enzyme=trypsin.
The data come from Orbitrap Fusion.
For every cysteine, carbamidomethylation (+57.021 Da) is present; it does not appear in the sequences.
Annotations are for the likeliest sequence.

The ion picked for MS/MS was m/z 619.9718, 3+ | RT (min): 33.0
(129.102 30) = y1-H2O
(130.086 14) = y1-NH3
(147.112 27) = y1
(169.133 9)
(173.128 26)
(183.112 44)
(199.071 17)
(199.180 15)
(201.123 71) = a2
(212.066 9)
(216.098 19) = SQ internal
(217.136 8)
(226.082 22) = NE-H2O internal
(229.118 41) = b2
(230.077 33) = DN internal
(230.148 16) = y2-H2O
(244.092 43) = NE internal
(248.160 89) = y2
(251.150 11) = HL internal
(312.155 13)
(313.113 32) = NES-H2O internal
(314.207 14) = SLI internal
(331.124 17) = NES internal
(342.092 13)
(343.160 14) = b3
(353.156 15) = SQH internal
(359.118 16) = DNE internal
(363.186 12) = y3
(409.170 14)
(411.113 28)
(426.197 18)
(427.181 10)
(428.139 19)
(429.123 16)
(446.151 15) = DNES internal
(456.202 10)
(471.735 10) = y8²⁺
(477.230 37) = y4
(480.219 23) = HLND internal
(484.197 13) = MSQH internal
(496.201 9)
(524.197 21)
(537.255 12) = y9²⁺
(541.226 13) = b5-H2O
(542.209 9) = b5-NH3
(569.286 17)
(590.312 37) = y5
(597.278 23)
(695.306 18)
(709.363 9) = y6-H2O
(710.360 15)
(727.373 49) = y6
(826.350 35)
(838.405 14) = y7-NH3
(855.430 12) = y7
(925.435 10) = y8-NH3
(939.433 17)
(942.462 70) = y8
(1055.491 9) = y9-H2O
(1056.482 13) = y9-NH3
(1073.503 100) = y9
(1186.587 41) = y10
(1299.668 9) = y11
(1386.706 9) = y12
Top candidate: LDNESLIMSQHLNDTK
Chance of being right: 99%
Mods: none
Formula: C77H128N22O29S
Monoisotopic mass: 1856.8938 Da
Mass error: -0.1 ppm
Explained intensity: 71%
Precursor neutral mass: 1856.894 Da